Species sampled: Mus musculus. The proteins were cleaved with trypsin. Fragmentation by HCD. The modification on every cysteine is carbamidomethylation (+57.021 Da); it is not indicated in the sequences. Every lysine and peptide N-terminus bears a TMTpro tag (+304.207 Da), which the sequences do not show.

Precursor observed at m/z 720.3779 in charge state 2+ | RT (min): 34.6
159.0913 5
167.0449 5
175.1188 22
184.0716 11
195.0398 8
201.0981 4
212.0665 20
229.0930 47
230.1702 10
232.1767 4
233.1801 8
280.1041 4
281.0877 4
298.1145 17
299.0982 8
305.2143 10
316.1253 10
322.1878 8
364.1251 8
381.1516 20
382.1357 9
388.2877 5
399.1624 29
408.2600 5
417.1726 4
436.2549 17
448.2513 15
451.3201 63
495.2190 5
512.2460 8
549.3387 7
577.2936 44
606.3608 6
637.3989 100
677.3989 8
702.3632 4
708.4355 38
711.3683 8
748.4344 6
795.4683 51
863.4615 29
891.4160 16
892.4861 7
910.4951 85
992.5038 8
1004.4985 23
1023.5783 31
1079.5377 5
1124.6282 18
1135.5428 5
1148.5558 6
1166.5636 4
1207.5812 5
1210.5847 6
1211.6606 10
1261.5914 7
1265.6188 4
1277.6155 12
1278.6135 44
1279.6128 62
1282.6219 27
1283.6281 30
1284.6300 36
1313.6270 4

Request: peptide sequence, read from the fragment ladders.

The neutral mass calculated from the precursor m/z 720.3779 and charge 2+ is 1438.741 Da.

We read the y series from the C-terminus, starting from water plus a proton (19.018):
y1 175.1188: +156.1010 = R
y(n) 448.2513: +273.1325 = a gap (could be C(+57.02) + L/I, in either order)
y(n) 577.2936: +129.0423 = E
y(n) 891.4160: +314.1224 = a gap (could be Q + W, in either order)
y(n) 1004.4985: +113.0825 = L/I
From the end of the y ladder to the whole peptide (MH+): 435.25 = M with the terminal +304.21

b series (read from the N-terminus; start 1.007, a proton):
b1 436.2549: +435.2476 = M with the terminal +304.21
b2 549.3387: +113.0838 = L/I
b3 606.3608: +57.0221 = G
b4 677.3989: +71.0381 = A
b5 748.4344: +71.0355 = A
b6 863.4615: +115.0271 = D
b7 992.5038: +129.0423 = E
b8 1079.5377: +87.0339 = S
b9 1166.5636: +87.0259 = S
From the final b ion to the full peptide (MH+, water subtracted): 255.17 = a gap (could be R + V, in either order)

Given the precursor mass, the b ion at 1166.5636 and the y ion at 175.1188 break bonds that are 99.07 apart: V

The assignment is MLGAADESSVR, and calculation gives its mass as 1438.741 Da. Telling L from I takes more than these masses.

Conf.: 99%
Explained peaks: 175.1188: y1, 305.2143: intact tag, 408.2600: a1, 436.2549: b1, 448.2513: y4, 549.3387: b2, 577.2936: y5, 606.3608: b3, 677.3989: b4, 711.3683: precursor-H2O++, 748.4344: b5, 863.4615: b6, 891.4160: y9, 992.5038: b7, 1004.4985: y10, 1079.5377: b8, 1148.5558: b9-H2O, 1166.5636: b9